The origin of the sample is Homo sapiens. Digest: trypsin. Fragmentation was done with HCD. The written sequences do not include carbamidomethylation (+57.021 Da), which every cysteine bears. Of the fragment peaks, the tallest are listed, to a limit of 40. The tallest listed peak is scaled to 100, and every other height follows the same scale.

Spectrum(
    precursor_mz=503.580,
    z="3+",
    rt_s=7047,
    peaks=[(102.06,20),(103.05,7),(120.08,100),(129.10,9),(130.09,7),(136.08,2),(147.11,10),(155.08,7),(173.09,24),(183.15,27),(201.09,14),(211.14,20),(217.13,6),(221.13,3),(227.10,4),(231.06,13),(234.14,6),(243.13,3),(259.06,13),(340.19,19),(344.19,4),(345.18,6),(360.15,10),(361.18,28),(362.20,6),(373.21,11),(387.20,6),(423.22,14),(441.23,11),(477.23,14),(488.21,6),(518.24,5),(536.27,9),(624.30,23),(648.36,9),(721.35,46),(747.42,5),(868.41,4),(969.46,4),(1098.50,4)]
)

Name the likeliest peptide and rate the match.
AEPLETFPFDQSK - 99%

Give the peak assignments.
{"120.08": "Imm-F", "721.35": "y6", "361.18": "y6^2+", "183.15": "internal PL-28", "173.09": "a2", "624.30": "y5", "102.06": "Imm-E", "211.14": "internal PL", "340.19": "internal EPL", "201.09": "b2", "477.23": "y4", "441.23": "internal PLET", "360.15": "internal PFD", "147.11": "y1", "129.10": "y1-18", "130.09": "y1-17", "234.14": "y2", "345.18": "y3-17", "488.21": "internal PFDQ", "362.20": "y3", "344.19": "y3-18", "1098.50": "y9", "868.41": "y7", "969.46": "y8", "227.10": "internal EP", "243.13": "internal LE"}

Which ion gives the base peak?
m/z 120.08 is due to Imm-F, that is, the immonium ion of phenylalanine.